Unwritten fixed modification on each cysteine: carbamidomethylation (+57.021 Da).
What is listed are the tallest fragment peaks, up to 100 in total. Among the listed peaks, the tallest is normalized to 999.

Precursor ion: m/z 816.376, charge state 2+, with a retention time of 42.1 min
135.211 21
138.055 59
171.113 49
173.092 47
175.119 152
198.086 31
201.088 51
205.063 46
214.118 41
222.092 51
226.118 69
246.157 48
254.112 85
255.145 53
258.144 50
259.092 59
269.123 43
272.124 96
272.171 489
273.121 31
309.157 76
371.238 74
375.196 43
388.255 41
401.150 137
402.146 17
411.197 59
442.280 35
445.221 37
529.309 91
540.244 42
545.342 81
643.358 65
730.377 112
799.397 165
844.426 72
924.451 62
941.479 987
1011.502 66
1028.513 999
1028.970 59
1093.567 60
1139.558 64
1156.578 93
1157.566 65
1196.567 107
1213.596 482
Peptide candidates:
1) EAAM[+15.9949]GQSPNSNSAVPR: 99%
Modified residues: oxidation on M4 | Calculated monoisotopic mass: 1630.7369 Da | Backbone bonds with an ion: 14 of 15 | Source protein: Uncharacterized protein (g.23088, A0A1B6FCN3) | Protein positions: 176-191
Peaks accounted for: {"int AV": 171.113, "a2": 173.092, "y1": 175.119, "b2": 201.088, "int M[+15.9949]G": 205.063, "b3-H2O": 254.112, "y2-NH3": 255.145, "int SAV": 258.144, "b3": 272.124, "y2": 272.171, "int GQS": 273.121, "y3": 371.238, "b4-H2O": 401.150, "y4": 442.280, "y5": 529.309, "b6-CH4SO": 540.244, "y6": 643.358, "y7": 730.377, "y8": 844.426, "y9-NH3": 924.451, "y9": 941.479, "y10-NH3": 1011.502, "y10": 1028.513, "y11-NH3": 1139.558, "y11": 1156.578, "y12-NH3": 1196.567, "y12": 1213.596}

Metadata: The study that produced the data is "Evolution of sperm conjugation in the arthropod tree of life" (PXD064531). Digested with trypsin. Note that the instrument was Orbitrap Fusion Lumos.